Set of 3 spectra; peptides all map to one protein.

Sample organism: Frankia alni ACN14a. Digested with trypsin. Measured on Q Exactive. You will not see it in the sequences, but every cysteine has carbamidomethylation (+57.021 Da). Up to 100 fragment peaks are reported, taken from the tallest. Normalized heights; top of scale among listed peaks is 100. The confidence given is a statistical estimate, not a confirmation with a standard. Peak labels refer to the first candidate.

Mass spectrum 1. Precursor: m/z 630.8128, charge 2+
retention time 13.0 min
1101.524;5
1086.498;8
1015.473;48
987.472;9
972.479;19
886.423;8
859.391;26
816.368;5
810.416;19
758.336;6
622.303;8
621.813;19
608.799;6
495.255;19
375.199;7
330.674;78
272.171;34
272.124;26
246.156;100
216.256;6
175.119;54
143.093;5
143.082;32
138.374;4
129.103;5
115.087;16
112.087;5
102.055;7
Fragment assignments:
ion	m/z
y2	246.156
y5^2	330.674
y1	175.119
b9	1015.473
b2	143.082
y7-NH3	859.391
b3	272.124
y8^2	495.255
p-H2O^2	621.813
y8-NH3	972.479
a2	115.087
a9	987.472
b8	886.423
p-NH3^2	622.303
b10	1086.498
y3	375.199
immonium E	102.055
y6-NH3	758.336
y9-NH3	1101.524
immonium R-NH3	112.087
Sequence: AAELTDREEAR
Confidence: firm, 99%
Other possibilities: nothing close

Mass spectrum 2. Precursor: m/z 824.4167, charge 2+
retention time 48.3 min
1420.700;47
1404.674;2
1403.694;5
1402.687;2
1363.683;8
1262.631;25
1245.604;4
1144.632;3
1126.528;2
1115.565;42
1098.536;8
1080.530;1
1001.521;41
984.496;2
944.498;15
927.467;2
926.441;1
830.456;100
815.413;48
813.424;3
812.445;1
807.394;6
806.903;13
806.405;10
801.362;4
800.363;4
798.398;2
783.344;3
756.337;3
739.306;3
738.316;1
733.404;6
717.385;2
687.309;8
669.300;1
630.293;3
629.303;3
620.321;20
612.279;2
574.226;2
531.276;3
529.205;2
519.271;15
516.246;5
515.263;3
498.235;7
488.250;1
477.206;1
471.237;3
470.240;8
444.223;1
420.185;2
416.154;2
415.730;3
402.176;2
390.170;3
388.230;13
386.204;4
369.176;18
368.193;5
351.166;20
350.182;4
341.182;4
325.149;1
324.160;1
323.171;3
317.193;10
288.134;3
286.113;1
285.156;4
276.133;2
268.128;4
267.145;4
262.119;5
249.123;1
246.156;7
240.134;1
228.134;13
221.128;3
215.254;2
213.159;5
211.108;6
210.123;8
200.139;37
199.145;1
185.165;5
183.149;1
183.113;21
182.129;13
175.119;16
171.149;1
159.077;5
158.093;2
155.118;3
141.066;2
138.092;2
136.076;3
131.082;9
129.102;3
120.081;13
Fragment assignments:
ion	m/z
y8	830.456
p-H2O^2	815.413
y14	1420.700
y11	1115.565
y10	1001.521
a2	200.139
y12	1262.631
y6	620.321
b4-NH3	369.176
y1	175.119
y9	944.498
y5	519.271
immonium F	120.081
y4	388.230
b2	228.134
y3	317.193
int(GT-CO)	131.082
y13	1363.683
y11-NH3	1098.536
b2-H2O	210.123
b7-NH3	687.309
y2	246.156
y7	733.404
b2-NH3	211.108
b4-H2O	368.193
int(FN)	262.119
int(GT)	159.077
b5-NH3	516.246
b3-H2O	267.145
b3-NH3	268.128
b3	285.156
b8-H2O	800.363
y12-NH3	1245.604
b4	386.204
y8-NH3	813.424
b5-H2O	515.263
b6-NH3	630.293
b6-H2O	629.303
int(TF-CO)	221.128
y8^2	415.730
int(GT-H2O)	141.066
y10-NH3	984.496
y9-NH3	927.467
b14	1402.687
y1-NH3	158.093
int(GTFN)	420.185
y8-H2O	812.445
int(NGN)	286.113
int(TF)	249.123
Sequence: QVGTFNGNPLTMAAAR
Confidence: firm, 99%
Other possibilities: nothing close

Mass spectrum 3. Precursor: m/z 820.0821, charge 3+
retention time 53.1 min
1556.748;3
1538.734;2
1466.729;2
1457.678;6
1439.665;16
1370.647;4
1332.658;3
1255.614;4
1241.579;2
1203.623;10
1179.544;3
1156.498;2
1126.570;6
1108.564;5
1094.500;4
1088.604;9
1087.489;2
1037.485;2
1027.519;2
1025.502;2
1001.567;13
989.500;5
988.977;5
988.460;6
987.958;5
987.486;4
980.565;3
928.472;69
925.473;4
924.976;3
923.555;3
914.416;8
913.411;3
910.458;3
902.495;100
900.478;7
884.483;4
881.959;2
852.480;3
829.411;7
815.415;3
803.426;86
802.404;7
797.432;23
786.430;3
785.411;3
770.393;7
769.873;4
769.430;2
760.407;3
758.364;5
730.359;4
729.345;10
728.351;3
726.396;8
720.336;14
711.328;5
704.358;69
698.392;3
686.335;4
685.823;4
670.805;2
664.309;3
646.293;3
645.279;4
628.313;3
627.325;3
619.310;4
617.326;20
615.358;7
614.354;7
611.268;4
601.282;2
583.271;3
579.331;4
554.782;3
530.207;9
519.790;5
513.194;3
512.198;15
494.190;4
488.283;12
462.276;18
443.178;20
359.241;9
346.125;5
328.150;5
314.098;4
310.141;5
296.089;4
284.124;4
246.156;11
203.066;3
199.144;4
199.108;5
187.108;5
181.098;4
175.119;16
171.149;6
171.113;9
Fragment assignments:
ion	m/z
y8	902.495
y7	803.426
y6	704.358
b9	928.472
b8	797.432
int(PTED)	443.178
y5	617.326
b14-H2O	1439.665
y1	175.119
b14-H2O^2	720.336
y9	1001.567
y4	488.283
y2	246.156
b14^2	729.345
y11	1203.623
y3	359.241
int(PTEDS)	530.207
b2	171.113
y10	1088.604
b7	726.396
a9	900.478
b11	1126.570
int(VV-CO)	171.149
b14	1457.678
int(PT)	199.108
int(SV)	187.108
int(TED)	346.125
int(PTE)	328.150
b11-H2O	1108.564
int(PTE-H2O)	310.141
b12	1255.614
int(PT-H2O)	181.098
int(VV)	199.144
b6	579.331
y8-H2O	884.483
b15-H2O^2	769.873
b13	1370.647
b13^2	685.823
b12-H2O^2	619.310
b9-H2O	910.458
y7-H2O	785.411
b15	1556.748
b12^2	628.313
int(DS)	203.066
y12	1332.658
b11-H2O^2	554.782
b15-H2O	1538.734
Sequence: VALGTHFAMPTEDSVVVSEELAR
Confidence: firm, 99%
Other possibilities: nothing close

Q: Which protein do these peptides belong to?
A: Glutamate-1-semialdehyde aminotransferase (Aminomutase), PLP-dependent (FRAAL6024, Q0RD26).

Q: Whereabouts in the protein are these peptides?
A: AAELTDREEAR (20-30), VALGTHFAMPTEDSVVVSEELAR (110-132), QVGTFNGNPLTMAAAR (333-348).

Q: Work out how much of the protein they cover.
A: Coverage by residue: 50 of 467 (11%).